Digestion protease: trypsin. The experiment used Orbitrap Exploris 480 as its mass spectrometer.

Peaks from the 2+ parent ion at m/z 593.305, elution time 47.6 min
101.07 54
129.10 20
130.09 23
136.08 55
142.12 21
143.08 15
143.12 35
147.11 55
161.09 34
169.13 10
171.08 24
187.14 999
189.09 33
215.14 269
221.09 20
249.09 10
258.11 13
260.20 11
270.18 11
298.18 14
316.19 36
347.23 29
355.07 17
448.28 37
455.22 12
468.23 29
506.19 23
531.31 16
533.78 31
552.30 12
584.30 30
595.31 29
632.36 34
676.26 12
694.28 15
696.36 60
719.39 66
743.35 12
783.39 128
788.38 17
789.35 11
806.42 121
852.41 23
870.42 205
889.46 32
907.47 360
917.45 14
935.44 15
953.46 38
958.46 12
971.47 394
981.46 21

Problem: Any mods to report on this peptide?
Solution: The answer is yes: oxidation on M7.

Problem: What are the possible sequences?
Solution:
#1 TLTSSTM(+15.99)TSIK, probability 99%

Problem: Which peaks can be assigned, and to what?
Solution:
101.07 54 ?
129.10 20 y1-H2O
130.09 23 y1-NH3
136.08 55 ?
142.12 21 ?
143.08 15 ?
143.12 35 ?
147.11 55 y1
161.09 34 int TS-CO
169.13 10 ?
171.08 24 int TS-H2O
187.14 999 a2
189.09 33 int TS
215.14 269 b2
221.09 20 int TM(+15.99)-CO
249.09 10 int TM(+15.99)
258.11 13 ?
260.20 11 y2
270.18 11 ?
298.18 14 b3-H2O
316.19 36 b3
347.23 29 y3
355.07 17 ?
448.28 37 y4
455.22 12 ?
468.23 29 ?
506.19 23 ?
531.31 16 y5-CH4SO
533.78 31 y10-H2O 2+
552.30 12 ?
584.30 30 prec-H2O 2+
595.31 29 y5
632.36 34 y6-CH4SO
676.26 12 ?
694.28 15 ?
696.36 60 y6
719.39 66 y7-CH4SO
743.35 12 ?
783.39 128 y7
788.38 17 ?
789.35 11 ?
806.42 121 y8-CH4SO
852.41 23 y8-H2O
870.42 205 y8
889.46 32 ?
907.47 360 y9-CH4SO
917.45 14 ?
935.44 15 ?
953.46 38 y9-H2O
958.46 12 ?
971.47 394 y9
981.46 21 ?

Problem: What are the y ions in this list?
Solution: y1, y2, y3, y4, y5, y6, y7, y8 and y9.

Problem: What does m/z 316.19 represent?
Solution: m/z 316.19 is labelled b3, which refers to the first 3 residues (TLT), charge 1+.